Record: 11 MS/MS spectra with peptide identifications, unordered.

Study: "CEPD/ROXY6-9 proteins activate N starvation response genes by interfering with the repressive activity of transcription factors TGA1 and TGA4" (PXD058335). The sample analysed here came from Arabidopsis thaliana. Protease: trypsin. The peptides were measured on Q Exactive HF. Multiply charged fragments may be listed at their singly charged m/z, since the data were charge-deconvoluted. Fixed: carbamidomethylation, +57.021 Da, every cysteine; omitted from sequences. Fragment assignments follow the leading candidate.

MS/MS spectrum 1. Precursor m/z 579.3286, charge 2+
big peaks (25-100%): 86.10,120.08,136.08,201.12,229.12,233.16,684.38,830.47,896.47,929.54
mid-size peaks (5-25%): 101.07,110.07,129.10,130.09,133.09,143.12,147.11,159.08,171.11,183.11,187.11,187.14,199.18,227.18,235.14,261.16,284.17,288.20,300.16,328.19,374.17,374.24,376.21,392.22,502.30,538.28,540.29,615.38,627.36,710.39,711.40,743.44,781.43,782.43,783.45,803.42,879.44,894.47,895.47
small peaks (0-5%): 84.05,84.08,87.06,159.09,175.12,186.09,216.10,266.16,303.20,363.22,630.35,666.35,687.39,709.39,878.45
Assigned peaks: imm(Q-NH3) at 84.05 | imm(K-NH3) at 84.08 | imm(L/I) at 86.10 | imm(Q) at 101.07 | y_1-H2O at 129.10 | y_1-NH3 at 130.09 | y_1 at 147.11 | internal VS at 187.11 | a_2 at 201.12 | internal SQ at 216.10 | b_2 at 229.12 | y_3 at 303.20 | b_3 at 328.19 | y_4 at 374.24 | y_5 at 502.30 | y_6 at 615.38 | y_7 at 743.44 | y_8 at 830.47 | b_9-H2O at 894.47 | y_9 at 929.54
Candidate: DIVSQLQAGVK
Confidence: 99%
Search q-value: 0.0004
Stretches of unproven order: D1-I2, G9-V10

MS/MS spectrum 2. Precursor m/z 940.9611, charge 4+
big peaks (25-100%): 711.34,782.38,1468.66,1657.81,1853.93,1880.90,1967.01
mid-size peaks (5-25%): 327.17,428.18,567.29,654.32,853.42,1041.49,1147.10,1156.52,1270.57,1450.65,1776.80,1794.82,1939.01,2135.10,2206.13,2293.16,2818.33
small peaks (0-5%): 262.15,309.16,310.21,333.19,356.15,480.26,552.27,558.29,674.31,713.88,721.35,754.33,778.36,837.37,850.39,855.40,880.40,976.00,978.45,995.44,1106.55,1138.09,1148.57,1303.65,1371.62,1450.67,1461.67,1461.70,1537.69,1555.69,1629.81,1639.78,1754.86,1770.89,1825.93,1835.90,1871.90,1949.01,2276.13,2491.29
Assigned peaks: y_2 at 262.15 | internal PVI at 310.21 | internal PAAS at 327.17 | y_3 at 333.19 | internal PEE at 356.15 | b_4-NH3 at 428.18 | y_4 at 480.26 | internal PEEPV at 552.27 | b_5 at 558.29 | y_5 at 567.29 | y_6 at 654.32 | y_7 at 711.34 | b_6 at 721.35 | y_16++ at 778.36 | y_8 at 782.38 | b_7 at 850.39 | y_9 at 853.42 | b_8 at 978.45 | y_11 at 1041.49 | b_9 at 1106.55 | b_21-H2O++ at 1138.09 | b_21++ at 1147.10 | y_12 at 1156.52 | y_13 at 1270.57 | y_14 at 1371.62 | y_15-H2O at 1450.65 | b_12 at 1461.67 | y_15 at 1468.66 | y_16-H2O at 1537.69 | y_16 at 1555.69 | a_14 at 1629.81 | b_14 at 1657.81 | b_15 at 1754.86 | y_19-H2O at 1776.80 | y_19 at 1794.82 | a_16 at 1825.93 | b_16-H2O at 1835.90 | b_16 at 1853.93 | a_17 at 1939.01 | b_17-H2O at 1949.01 | b_17 at 1967.01 | b_19 at 2135.10 | b_20 at 2206.13 | b_21-NH3 at 2276.13 | b_21 at 2293.16 | b_23 at 2491.29
Candidate: SKDNLYEQKPEEPVPVIPAASPTNDTSAAGSSFASR
Confidence: 99%
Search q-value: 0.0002
Stretches of unproven order: S1-L5, P10-E12, P13-V14, P18-A19, T26-S27, S35-R36

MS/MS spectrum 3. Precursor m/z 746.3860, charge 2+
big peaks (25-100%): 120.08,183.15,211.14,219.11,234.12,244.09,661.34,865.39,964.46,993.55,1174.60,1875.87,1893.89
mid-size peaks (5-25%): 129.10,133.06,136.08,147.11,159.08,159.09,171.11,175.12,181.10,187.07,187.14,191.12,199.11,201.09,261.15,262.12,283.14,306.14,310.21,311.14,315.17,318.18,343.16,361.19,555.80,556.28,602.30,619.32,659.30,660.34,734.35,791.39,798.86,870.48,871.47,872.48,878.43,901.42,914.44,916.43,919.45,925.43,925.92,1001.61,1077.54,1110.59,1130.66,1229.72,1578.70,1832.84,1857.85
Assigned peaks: imm(F) at 120.08 | y_1-H2O at 129.10 | y_1 at 147.11 | a_2 at 191.12 | b_2 at 219.11 | y_2 at 261.15 | internal VPL at 310.21 | b_3 at 318.18 | internal PLVMD at 556.28 | y_5-NH3 at 602.30 | y_5 at 619.32 | y_6 at 734.35 | y_7 at 865.39 | y_8 at 964.46 | y_9 at 1077.54 | y_10 at 1174.60
Candidate: FAVPLVMDMNINK
Confidence: 99%
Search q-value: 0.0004
Stretches of unproven order: F1-A2, M9-I11

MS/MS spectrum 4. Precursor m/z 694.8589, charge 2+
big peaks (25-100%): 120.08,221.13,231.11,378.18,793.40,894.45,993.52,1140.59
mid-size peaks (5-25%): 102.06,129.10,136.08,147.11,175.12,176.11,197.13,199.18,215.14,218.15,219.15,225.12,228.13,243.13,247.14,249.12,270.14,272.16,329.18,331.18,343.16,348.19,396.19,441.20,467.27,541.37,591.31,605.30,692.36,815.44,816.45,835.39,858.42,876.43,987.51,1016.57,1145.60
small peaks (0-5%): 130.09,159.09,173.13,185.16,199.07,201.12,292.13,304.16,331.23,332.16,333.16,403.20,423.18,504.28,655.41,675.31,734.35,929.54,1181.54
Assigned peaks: imm(E) at 102.06 | imm(F) at 120.08 | internal VT-CO at 173.13 | y_1 at 175.12 | internal VT at 201.12 | internal LE-CO at 215.14 | internal FV-CO at 219.15 | a_2 at 221.13 | internal LE-H2O at 225.12 | b_2-H2O at 231.11 | internal LE at 243.13 | internal FV at 247.14 | b_2 at 249.12 | y_2 at 304.16 | internal TFV at 348.19 | b_3-H2O at 378.18 | b_3 at 396.19 | y_4 at 504.28 | y_5 at 591.31 | y_6 at 692.36 | y_7 at 793.40 | y_8-H2O at 876.43 | y_8 at 894.45 | y_9 at 993.52 | y_10 at 1140.59
Candidate: FTFVTTTSSLER
Confidence: 99%
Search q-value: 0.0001
Stretches of unproven order: F1-T2, S9-L10

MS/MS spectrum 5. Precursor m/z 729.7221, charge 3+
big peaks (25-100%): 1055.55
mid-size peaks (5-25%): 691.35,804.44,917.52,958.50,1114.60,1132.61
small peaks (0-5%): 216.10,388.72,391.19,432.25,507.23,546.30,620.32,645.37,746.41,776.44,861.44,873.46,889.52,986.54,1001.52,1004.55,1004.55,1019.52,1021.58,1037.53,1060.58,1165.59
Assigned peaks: internal SQ at 216.10 | y_4 at 432.25 | b_6 at 507.23 | y_5 at 546.30 | b_7 at 620.32 | y_6 at 645.37 | b_8 at 691.35 | y_7 at 746.41 | a_9 at 776.44 | b_9 at 804.44 | y_8 at 861.44 | a_10 at 889.52 | b_10 at 917.52 | y_9 at 958.50 | b_11-H2O at 986.54 | b_11 at 1004.55 | y_10-H2O at 1037.53 | y_10 at 1055.55 | b_12-H2O at 1114.60 | b_12 at 1132.61 | y_11-H2O at 1165.59
Candidate: GGGPTHLAILSQPPDTVNGSLR
Confidence: 99%
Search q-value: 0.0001
Stretches of unproven order: G1-H6, G19-R22

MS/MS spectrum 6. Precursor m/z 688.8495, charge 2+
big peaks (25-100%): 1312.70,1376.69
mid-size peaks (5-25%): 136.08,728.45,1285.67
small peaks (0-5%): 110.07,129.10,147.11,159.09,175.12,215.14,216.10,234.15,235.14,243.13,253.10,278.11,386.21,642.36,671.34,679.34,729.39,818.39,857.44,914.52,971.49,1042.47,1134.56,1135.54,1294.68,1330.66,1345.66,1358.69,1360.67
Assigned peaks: imm(Y) at 136.08 | y_1 at 175.12 | a_2 at 215.14 | b_2 at 243.13 | y_5 at 642.36 | y_6 at 729.39 | y_7 at 857.44 | y_8 at 971.49 | y_9 at 1134.56
Candidate: EIYNQSPELQR
Confidence: 90%
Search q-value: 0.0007
Stretches of unproven order: E1-I2, P7-Q10

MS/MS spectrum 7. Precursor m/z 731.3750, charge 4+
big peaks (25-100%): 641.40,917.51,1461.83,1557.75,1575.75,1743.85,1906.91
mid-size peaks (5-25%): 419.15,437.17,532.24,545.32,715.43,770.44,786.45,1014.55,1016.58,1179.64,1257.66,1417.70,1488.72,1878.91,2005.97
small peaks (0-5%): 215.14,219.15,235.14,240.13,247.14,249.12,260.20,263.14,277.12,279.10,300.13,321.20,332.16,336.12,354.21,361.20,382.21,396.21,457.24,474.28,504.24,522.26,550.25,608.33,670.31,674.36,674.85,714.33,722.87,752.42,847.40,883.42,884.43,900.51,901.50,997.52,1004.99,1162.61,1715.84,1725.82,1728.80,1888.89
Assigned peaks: internal VF-CO at 219.15 | internal YV-CO at 235.14 | b_2-NH3 at 240.13 | internal VF at 247.14 | internal FE-CO at 249.12 | y_2 at 260.20 | internal YV at 263.14 | internal FE at 277.12 | y_6++ at 321.20 | internal PAY at 332.16 | internal PNGL at 382.21 | b_4 at 457.24 | y_6 at 641.40 | y_12++ at 674.36 | y_7-H2O at 752.42 | y_7 at 770.44 | y_8 at 917.51 | y_9 at 1016.58 | y_10-NH3 at 1162.61 | y_10 at 1179.64 | b_12 at 1257.66 | b_14 at 1488.72 | b_15-H2O at 1557.75 | b_15 at 1575.75 | b_17 at 1743.85 | a_18 at 1878.91 | b_18-H2O at 1888.89 | b_18 at 1906.91 | b_19 at 2005.97
Candidate: KQAEANKPYGGICASPAYVFEPNGLLK
Confidence: 90%
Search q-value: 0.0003
Stretches of unproven order: K1-E4, A5-I12, C13-A14, P16-A17, P22-L25, L26-K27

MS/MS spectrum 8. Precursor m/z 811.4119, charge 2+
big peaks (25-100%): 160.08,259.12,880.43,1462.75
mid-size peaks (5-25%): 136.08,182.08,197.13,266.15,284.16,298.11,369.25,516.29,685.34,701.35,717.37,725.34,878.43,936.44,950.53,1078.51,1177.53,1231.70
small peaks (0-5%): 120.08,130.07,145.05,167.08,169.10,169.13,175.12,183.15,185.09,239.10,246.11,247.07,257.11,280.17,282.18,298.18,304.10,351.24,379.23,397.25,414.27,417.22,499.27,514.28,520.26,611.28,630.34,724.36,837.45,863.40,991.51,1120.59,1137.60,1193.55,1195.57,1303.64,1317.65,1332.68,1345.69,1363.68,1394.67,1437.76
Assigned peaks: imm(Y) at 136.08 | y_1 at 175.12 | b_2 at 247.07 | b_3 at 304.10 | y_5 at 611.28 | y_6 at 724.36 | y_7 at 837.45 | y_8 at 950.53 | y_11 at 1231.70
Candidate: DMGSPAIILLSDAYR
Confidence: 90%
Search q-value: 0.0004
Stretches of unproven order: D1-M2, P5-I7, S11-Y14

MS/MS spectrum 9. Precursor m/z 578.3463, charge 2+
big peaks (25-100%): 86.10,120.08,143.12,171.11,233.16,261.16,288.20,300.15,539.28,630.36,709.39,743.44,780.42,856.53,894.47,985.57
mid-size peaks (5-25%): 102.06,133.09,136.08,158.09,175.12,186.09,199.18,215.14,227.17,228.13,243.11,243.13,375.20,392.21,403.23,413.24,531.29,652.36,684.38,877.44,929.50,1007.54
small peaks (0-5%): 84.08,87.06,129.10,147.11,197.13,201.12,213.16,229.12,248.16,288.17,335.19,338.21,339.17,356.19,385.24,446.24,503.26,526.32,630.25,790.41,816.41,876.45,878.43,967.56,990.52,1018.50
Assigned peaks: imm(L/I) at 86.10 | imm(E) at 102.06 | a_2 at 143.12 | y_1-NH3 at 158.09 | b_2 at 171.11 | y_1 at 175.12 | internal IL-CO at 199.18 | internal VE-CO at 201.12 | internal LV at 213.16 | internal EI-CO at 215.14 | internal IL at 227.17 | internal VQ at 228.13 | internal VE at 229.12 | internal EI at 243.13 | y_2 at 288.20 | b_3 at 300.15 | a_4 at 385.24 | y_3 at 403.23 | b_4 at 413.24 | b_5 at 526.32 | y_4 at 531.29 | y_5 at 630.36 | y_6 at 743.44 | y_7 at 856.53 | y_8-H2O at 967.56 | y_8 at 985.57
Candidate: AVEILVQDLR
Confidence: 90%
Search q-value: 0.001
Stretches of unproven order: A1-V2

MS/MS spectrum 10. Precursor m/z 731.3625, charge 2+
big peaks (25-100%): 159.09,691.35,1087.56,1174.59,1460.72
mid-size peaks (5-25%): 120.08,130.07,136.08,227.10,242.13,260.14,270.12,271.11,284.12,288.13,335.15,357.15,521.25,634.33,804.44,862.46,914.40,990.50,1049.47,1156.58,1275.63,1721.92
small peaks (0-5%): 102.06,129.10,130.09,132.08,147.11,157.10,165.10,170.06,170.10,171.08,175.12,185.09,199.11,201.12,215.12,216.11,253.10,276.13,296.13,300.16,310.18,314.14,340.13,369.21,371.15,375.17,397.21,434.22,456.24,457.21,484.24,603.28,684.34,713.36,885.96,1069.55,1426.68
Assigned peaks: imm(E) at 102.06 | internal SP-CO at 157.10 | imm(W) at 159.09 | y_1 at 175.12 | internal SP at 185.09 | internal PE-CO at 199.11 | internal LS at 201.12 | internal PE at 227.10 | a_2 at 260.14 | b_2-H2O at 270.12 | internal PEG at 284.12 | b_2 at 288.13 | internal EGL at 300.16 | internal SPE at 314.14 | y_2 at 335.15 | b_3-H2O at 357.15 | internal SPEG at 371.15 | b_3 at 375.17 | internal PEGL at 397.21 | y_3 at 434.22 | y_4 at 521.25 | y_5 at 634.33 | y_6 at 691.35 | y_7 at 804.44 | y_9 at 990.50 | y_10-H2O at 1069.55 | y_10 at 1087.56 | y_11-H2O at 1156.58 | y_11 at 1174.59 | y_12 at 1275.63
Candidate: WTSPEGLGLSVCR
Confidence: 99%
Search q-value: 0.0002
Stretches of unproven order: E5-G6

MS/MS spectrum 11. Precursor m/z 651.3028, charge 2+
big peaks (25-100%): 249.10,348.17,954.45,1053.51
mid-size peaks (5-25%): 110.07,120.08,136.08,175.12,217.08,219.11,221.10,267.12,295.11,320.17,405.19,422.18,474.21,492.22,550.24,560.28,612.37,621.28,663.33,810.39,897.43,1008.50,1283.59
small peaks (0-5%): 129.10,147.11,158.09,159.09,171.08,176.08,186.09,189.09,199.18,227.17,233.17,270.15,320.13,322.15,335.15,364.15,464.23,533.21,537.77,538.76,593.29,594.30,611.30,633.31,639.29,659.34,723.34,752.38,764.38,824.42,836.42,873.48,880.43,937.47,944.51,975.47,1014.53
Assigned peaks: imm(H) at 110.07 | imm(F) at 120.08 | y_1-NH3 at 158.09 | y_1 at 175.12 | a_2 at 221.10 | b_2 at 249.10 | a_3 at 320.17 | y_2 at 335.15 | b_3 at 348.17 | b_4 at 405.19 | y_3 at 422.18 | a_5 at 464.23 | b_5-H2O at 474.21 | b_5 at 492.22 | y_4-NH3 at 533.21 | y_4 at 550.24 | a_6 at 611.30 | b_6-H2O at 621.28 | b_6 at 639.29 | y_5 at 663.33 | b_7 at 752.38 | y_6 at 810.39 | b_8 at 880.43 | y_7 at 897.43 | y_8 at 954.45 | y_9 at 1053.51
Candidate: [Gln->pyro-Glu]-QHVGSFLQSCR
Confidence: 99%
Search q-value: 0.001
Stretches of unproven order: Q1-H2